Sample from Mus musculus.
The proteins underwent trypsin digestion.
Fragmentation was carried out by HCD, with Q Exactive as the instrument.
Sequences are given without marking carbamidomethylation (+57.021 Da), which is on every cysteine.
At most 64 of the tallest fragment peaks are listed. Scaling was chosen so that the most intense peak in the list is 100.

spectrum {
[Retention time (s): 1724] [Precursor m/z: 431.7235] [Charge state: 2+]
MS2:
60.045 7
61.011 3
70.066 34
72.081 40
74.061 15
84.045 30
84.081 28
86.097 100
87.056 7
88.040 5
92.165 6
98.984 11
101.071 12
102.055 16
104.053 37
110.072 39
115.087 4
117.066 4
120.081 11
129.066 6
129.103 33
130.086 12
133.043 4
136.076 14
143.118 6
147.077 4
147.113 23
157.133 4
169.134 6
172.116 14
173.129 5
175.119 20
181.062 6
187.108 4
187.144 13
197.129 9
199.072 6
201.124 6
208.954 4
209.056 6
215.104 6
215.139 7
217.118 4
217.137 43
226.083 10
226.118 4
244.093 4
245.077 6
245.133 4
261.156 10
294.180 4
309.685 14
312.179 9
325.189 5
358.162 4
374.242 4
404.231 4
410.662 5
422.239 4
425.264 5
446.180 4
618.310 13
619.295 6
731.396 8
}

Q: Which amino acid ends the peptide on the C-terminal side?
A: Lysine (K).

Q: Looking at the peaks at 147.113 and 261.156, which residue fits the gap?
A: The separation is 114.043, consistent with asparagine (N) at residue mass 114.043.

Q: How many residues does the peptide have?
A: It contains 7 residues.

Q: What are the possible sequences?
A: MIDELNK
Probability correct: 0.95
Alternatives: none

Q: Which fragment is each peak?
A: 147.113 y1 +K; 261.156 y2 +N; 374.242 y3 +L; 618.310 y5 +DE; 731.396 y6 +I; 245.133 b2 +MI; 129.103 y1-H2O; 130.086 y1-NH3; 217.137 a2; 358.162 int IDE; 84.045 imm E-H2O; 84.081 imm K-NH3; 86.097 imm L/I; 87.056 imm N; 88.040 imm D; 102.055 imm E; 104.053 imm M

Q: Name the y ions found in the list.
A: y1, y2, y3, y5 and y6.

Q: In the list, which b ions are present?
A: b2.

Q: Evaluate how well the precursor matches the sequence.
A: Referenced to the computed m/z of 431.7206, the error is +6.8 ppm.